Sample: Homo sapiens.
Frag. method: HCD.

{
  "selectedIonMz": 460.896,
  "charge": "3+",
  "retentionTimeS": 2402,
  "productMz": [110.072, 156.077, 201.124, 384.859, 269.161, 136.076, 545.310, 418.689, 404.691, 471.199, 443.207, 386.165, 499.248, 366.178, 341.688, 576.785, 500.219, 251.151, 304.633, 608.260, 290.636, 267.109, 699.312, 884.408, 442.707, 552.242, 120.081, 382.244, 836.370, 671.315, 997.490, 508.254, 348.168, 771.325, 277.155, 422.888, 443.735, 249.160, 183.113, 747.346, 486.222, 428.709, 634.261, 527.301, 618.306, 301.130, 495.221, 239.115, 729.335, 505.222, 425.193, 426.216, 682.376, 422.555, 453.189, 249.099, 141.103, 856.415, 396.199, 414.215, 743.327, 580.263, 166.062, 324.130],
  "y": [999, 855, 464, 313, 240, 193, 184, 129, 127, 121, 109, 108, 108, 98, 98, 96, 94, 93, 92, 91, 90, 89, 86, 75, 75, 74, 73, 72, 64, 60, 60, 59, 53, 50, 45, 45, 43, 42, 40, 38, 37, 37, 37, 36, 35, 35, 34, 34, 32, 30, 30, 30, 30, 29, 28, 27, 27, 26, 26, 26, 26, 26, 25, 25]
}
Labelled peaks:
y1 156.077
y2 269.161
y3 382.244
y4 545.310
y5 2+ 341.688
y7 2+ 443.735
y8 2+ 508.254
y9 2+ 576.785
y9 3+ 384.859
y10 3+ 422.555
b3 366.178
b4 495.221
b5 552.242
b6 699.312
b7 836.370
b7 2+ 418.689
b8 2+ 500.219
y2-H2O 251.151
y4-H2O 527.301
y8-H2O 997.490
y8-H2O 2+ 499.248
b3-H2O 348.168
a2 201.124
a6 671.315
internal-HE-CO 239.115
internal-HE-H2O 249.099
internal-YI-CO 249.160
internal-HE 267.109
internal-YI 277.155
internal-HY 301.130
internal-HEG 324.130
internal-HYI 414.215
internal-HEGF 471.199
internal-GFHY 505.222
imm(H) 110.072
imm(F) 120.081
imm(Y) 136.076
y10 3+ iso1 422.888
Peptide matches:
1. DLHEGFHYIIH [high, 99%]
Mods: none; Calculated mass: 1379.6622 Da; Observed mass: 1379.666 Da